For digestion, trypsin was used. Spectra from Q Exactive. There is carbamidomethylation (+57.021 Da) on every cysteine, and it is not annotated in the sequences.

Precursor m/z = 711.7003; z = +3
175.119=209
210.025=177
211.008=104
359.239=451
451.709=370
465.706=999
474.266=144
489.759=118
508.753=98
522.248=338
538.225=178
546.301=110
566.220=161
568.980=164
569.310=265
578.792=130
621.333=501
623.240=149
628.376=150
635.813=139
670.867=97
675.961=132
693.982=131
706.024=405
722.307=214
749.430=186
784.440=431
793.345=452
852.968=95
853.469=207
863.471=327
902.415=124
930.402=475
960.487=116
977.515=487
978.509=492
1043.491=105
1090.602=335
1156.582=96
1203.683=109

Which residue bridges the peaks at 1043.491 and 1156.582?
The distance between the peaks is 113.091, which fits the residue mass of leucine or isoleucine (L/I), 113.084.

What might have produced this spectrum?
(-17.03)-QDTTHGVAHLLNNKFDIAR
Reliability: almost certain, 99%

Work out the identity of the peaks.
465.706 b9++
621.333 y5
978.509 y8 iso1
977.515 y8
930.402 b9
793.345 b8
359.239 y3
784.440 y14++
706.024 precursor-NH3+++
522.248 b10++
1090.602 y9
863.471 y7
722.307 b7
175.119 y1
749.430 y6
538.225 a5
566.220 b5
623.240 b6
474.266 y4
635.813 b12++
578.792 b11++
902.415 a9
960.487 y8-NH3
1203.683 y10
1043.491 b10
670.867 y11++
1156.582 b11
852.968 y15++

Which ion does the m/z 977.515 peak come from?
m/z 977.515 is labelled y8, which refers to the last 8 residues (NNKFDIAR), charge 1+.

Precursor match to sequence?
With a calculated m/z of 711.6994, the error comes to +1.3 ppm.

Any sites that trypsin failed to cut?
It contains 1, located after K14.